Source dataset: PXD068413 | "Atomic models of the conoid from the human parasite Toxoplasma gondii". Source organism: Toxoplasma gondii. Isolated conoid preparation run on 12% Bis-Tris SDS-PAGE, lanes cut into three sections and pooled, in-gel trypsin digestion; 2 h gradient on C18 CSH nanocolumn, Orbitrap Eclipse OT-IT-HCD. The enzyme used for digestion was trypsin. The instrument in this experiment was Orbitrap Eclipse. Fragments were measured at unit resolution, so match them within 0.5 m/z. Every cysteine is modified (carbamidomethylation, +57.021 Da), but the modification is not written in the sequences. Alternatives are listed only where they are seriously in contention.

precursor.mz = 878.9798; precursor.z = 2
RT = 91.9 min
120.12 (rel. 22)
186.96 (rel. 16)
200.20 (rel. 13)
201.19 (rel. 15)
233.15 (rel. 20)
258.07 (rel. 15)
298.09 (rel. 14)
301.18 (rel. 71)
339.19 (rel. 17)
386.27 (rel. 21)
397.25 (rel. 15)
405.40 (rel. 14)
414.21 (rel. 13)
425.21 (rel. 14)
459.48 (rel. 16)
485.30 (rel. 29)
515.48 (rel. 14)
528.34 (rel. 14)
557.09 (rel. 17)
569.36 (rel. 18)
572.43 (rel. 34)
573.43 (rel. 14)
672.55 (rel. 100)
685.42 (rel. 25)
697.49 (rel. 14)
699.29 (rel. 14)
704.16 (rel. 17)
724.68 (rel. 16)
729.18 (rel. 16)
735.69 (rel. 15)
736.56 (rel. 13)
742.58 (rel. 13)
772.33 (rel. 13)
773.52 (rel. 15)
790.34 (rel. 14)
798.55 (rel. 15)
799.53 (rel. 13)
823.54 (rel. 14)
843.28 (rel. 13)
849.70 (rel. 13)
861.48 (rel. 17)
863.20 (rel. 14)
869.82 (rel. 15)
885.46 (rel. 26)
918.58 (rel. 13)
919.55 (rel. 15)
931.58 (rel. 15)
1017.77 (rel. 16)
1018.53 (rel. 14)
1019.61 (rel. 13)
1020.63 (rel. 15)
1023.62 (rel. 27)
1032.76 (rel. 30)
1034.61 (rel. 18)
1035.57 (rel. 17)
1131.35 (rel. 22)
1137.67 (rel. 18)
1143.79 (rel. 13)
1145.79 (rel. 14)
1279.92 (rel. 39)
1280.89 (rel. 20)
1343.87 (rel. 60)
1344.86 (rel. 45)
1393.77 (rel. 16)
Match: GENLPTLM[Oxidation]SILSPLQK
Assignment confidence: 0.99
Modifications: oxidation on M8
Theoretical neutral mass: 1755.9441 Da
Error: +0.6 ppm
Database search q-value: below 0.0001
From protein: B-box zinc finger domain-containing protein (TGME49_242320, A0A125YZK2)
Residues: 626-641
Taxon: Toxoplasma gondii
Observed mass: 1755.945 Da
Residues whose order the peaks leave open: G1-E2, P5-T6, P13-K16
Matched peaks: y4+ = 485.30; y5+ +S = 572.43; y6+ +L = 685.42; y7+ +I = 798.55; y8+ +S = 885.46; y9+ +M[Oxidation] = 1032.76; y10+ +L = 1145.79; y12+ +PT = 1343.87; y12++ = 672.55; y13++ +L = 729.18; b2+ +GE = 186.96; b3+ +N = 301.18; b4+ +L = 414.21; b4-NH3+ = 397.25; a4+ = 386.27; a7+ = 697.49; y5+ M+1 = 573.43; y12+ M+1 = 1344.86